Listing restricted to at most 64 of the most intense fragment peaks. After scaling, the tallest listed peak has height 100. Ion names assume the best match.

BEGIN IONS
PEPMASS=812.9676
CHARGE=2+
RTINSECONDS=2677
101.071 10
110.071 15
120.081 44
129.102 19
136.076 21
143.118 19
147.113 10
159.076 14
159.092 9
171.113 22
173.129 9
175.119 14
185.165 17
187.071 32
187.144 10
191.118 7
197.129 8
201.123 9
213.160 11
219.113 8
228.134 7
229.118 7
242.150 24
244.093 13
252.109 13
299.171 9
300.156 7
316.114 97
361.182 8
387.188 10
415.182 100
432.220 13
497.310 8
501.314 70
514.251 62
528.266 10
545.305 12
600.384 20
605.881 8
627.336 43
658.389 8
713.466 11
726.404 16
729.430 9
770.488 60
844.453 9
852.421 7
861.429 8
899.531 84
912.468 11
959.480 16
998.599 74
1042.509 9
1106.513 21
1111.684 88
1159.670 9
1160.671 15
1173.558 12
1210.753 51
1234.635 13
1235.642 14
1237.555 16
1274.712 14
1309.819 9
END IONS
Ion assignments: y1 +K at 147.113; y4 +PTR at 501.314; y5 +V at 600.384; y6 +L at 713.466; y7 +G at 770.488; y8 +E at 899.531; y9 +V at 998.599; y10 +L at 1111.684; y11 +V at 1210.753; y11++ at 605.881; y12 +V at 1309.819; b2 +DA at 187.071; b3 +E at 316.114; b4 +V at 415.182; b5 +V at 514.251; b6 +L at 627.336; b7 +V at 726.404; b9 +EG at 912.468; y1-H2O at 129.102; a2 at 159.076; a4 at 387.188; internal VL-CO at 185.165; internal VP at 197.129; internal EV-CO at 201.123; internal VL at 213.160; internal EV at 229.118; internal AEV at 300.156
Candidates, best first:
1. DAEVVLVEGLVPTRK | 99%
PTMs: none; Theoretical neutral mass: 1623.9196 Da
Probable co-eluting peptide: AVAFMM(ox)DDALLAGER (2+, m/z 813.39): b2 at 171.113; y1 at 175.119; b3 at 242.150; y3 at 361.182; y4 at 432.220; y5 at 545.305; y6 at 658.389; y7 at 729.430; y8 at 844.453; y9 at 959.480; y10 at 1106.513; y11 at 1237.555

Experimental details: Proteins were proteolysed with trypsin. MS instrument: Orbitrap Exploris 480 | fragmentation: HCD.